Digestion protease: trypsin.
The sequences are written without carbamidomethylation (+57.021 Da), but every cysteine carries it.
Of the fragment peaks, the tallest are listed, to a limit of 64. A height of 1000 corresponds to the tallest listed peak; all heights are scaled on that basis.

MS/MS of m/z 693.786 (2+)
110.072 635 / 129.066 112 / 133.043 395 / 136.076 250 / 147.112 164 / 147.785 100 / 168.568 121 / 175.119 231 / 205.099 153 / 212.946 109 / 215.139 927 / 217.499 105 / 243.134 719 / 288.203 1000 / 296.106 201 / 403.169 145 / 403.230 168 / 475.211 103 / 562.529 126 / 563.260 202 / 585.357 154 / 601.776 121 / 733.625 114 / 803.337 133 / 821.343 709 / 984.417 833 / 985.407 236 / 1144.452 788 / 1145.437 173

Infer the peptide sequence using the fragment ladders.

The 2+ precursor at m/z 693.786 corresponds to a neutral mass of 1385.557 Da.

y series, read from the C-terminus, starting from water plus a proton (19.018):
y1 175.119: +156.101 = R
y2 288.203: +113.084 = L/I
y3 403.230: +115.027 = D
y4 563.260: +160.030 = C(+57.02)
y6 821.343: +258.083 = maybe E + E
y7 984.417: +163.074 = Y
y8 1144.452: +160.035 = C(+57.02)
End of the y ladder to MH+: 242.11 = a gap that could be E + L/I, or N + Q

b series, read from the N-terminus, starting from a proton (1.007):
b2 243.134: +242.127 = a gap that could be E + L/I, or K + N
b3 403.169: +160.035 = C(+57.02)

Reading, N- to C-terminus: [242.127]CY[258.083]CDLR (unresolved stretches are given as masses). Read L as L or I.

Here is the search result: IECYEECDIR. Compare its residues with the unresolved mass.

242.127: IE, 242.127 by calculation
258.083: EE, 258.085 by calculation
Peptide mass: 1385.559 Da (calculated).

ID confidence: 99%
Annotated peaks:
immonium C(cam)	133.043
immonium Y	136.076
y1+	175.119
a2+	215.139
b2+	243.134
y2+	288.203
b3+	403.169
y3+	403.230
y4+	563.260
y6-H2O+	803.337
y6+	821.343
y7+	984.417
y8+	1144.452